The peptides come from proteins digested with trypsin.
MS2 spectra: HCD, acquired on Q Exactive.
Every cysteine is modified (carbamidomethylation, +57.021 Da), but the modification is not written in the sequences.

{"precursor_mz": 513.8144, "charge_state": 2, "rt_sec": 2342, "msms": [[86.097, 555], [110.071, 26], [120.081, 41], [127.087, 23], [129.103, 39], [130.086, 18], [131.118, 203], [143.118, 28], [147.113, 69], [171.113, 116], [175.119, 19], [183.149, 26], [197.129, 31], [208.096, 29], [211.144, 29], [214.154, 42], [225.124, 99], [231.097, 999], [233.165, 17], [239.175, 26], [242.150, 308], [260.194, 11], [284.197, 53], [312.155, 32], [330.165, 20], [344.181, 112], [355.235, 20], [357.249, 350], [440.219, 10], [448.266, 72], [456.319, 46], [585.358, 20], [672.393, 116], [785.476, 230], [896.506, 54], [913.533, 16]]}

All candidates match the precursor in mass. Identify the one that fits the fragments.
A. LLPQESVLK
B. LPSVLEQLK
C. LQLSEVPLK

Candidate C, LQLSEVPLK. b and y ions matched to peaks: 3 for A, 4 for B and 10 for C.

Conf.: 99%
Fragment annotation: 86.097 [immonium L/I]; 357.249 [y3]; 242.150 [b2]; 785.476 [y7]; 672.393 [y6]; 225.124 [b2-NH3]; 448.266 [y8-H2O++]; 147.113 [y1]; 896.506 [y8-NH3]; 456.319 [y4]; 214.154 [a2]; 129.103 [y1-H2O]; 312.155 [int(LSE-H2O)]; 197.129 [int(VP)]; 211.144 [int(PL)]; 183.149 [int(PL-CO)]; 355.235 [b3]; 585.358 [y5]; 330.165 [int(LSE)]; 130.086 [y1-NH3]; 913.533 [y8]; 260.194 [y2]